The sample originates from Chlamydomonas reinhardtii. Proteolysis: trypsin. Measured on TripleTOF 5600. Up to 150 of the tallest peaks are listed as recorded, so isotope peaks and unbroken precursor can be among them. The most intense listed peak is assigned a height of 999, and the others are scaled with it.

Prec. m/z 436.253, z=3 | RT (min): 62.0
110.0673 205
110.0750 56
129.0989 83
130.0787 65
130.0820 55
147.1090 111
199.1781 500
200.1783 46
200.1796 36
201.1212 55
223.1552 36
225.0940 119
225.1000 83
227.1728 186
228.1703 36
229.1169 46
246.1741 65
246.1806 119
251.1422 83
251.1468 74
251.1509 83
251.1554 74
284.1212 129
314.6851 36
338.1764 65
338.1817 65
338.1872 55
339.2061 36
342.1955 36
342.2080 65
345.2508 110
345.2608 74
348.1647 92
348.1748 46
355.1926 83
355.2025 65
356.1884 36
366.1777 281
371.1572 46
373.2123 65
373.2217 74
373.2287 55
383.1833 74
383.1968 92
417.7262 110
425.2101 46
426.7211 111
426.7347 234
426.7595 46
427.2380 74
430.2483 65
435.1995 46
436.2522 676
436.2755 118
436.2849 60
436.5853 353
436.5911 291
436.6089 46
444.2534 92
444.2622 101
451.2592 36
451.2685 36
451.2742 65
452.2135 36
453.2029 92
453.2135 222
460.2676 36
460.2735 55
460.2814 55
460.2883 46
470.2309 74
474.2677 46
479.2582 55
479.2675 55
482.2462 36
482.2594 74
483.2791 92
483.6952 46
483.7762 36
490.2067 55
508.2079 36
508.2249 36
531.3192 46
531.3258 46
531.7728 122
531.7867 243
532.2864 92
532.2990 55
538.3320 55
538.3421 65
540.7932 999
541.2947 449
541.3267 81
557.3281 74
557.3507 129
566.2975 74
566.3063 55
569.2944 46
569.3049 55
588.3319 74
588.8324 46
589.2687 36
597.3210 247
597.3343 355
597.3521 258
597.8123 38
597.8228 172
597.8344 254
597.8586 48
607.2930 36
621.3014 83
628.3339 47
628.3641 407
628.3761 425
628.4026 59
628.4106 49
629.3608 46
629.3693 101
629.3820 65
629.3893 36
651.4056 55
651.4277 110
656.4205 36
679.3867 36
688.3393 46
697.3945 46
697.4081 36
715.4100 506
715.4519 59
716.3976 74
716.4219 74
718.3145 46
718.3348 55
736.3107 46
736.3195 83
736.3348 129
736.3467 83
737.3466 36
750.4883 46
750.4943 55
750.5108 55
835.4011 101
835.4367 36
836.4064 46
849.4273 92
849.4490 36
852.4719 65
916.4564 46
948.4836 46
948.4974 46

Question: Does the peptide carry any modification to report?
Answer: No, none.

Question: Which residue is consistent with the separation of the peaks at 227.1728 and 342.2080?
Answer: The residue matching the gap of 115.0352 is aspartate (D), residue mass 115.0269.

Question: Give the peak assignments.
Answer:
m/z 246.1806: y2 +VK
m/z 345.2508: y3 +V
m/z 460.2735: y4 +D
m/z 531.3192: y5 +A
m/z 628.3641: y6 +P
m/z 314.6851: y6^2
m/z 715.4100: y7 +S
m/z 852.4719: y8 +H
m/z 426.7347: y8^2
m/z 483.2791: y9^2 +L
m/z 540.7932: y10^2 +D
m/z 597.3343: y11^2 +I
m/z 227.1728: b2 +LI
m/z 342.2080: b3 +D
m/z 679.3867: b6 +LHS
m/z 228.1703: y2-H2O
m/z 697.3945: y7-H2O
m/z 835.4367: y8-NH3
m/z 417.7262: y8-H2O^2
m/z 474.2677: y9-H2O^2
m/z 531.7867: y10-H2O^2
m/z 588.3319: y11-H2O^2
m/z 199.1781: a2
m/z 430.2483: precursor-H2O^3
m/z 436.2522: precursor^3
m/z 338.1872: int(LHS)
m/z 366.1777: int(DLH)
m/z 371.1572: int(SPAD)
m/z 383.1968: int(PADV)
m/z 453.2135: int(DLHS)
m/z 479.2675: int(IDLH)
m/z 110.0750: H immonium
m/z 200.1796: a2+i
m/z 427.2380: y8^2+i
m/z 436.5853: precursor^3+i
m/z 483.7762: y9^2+i
m/z 532.2864: y10-H2O^2+i
m/z 541.2947: y10^2+i
m/z 588.8324: y11-H2O^2+i

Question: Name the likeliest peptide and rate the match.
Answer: LIDLHSPADVVK, probability 99%